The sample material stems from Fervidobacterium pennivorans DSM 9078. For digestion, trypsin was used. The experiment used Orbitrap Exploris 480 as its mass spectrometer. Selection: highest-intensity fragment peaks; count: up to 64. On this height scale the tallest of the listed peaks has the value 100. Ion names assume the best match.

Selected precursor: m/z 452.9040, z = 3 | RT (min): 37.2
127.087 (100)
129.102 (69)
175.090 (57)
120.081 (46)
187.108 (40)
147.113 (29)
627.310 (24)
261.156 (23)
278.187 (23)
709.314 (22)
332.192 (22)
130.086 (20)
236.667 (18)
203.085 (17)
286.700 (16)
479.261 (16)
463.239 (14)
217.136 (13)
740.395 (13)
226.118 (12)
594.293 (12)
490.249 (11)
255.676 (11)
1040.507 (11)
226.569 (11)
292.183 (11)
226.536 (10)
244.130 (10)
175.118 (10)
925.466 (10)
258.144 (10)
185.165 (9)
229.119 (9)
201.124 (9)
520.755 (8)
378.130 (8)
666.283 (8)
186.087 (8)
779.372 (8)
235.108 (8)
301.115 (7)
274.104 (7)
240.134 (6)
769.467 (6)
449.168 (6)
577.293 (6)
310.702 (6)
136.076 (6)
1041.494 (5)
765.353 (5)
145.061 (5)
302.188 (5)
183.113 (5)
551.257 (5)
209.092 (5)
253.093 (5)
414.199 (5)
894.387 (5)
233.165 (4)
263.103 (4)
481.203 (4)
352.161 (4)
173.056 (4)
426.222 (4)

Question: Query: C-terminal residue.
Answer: Lysine, written K.

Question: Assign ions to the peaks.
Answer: [(147.11, "y(1)"), (261.16, "y(2)"), (332.19, "y(3)"), (479.26, "y(4)"), (240.13, "y(4)++"), (594.29, "y(5)"), (709.31, "y(6)"), (129.10, "b(2)++"), (130.09, "y(1)-NH3"), (244.13, "y(2)-NH3"), (378.13, "int. DDF"), (449.17, "int. DDFA"), (120.08, "F immonium")]

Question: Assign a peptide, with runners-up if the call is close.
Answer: {"KKFLMDDFANK": "99%"}
Probable co-eluting peptide: AMLDGQIHDVEK, 3+, precursor 452.56. Ions: b(2) 203.09, y(4) 490.25, y(5) 627.31, y(6) 740.40, y(9) 1040.51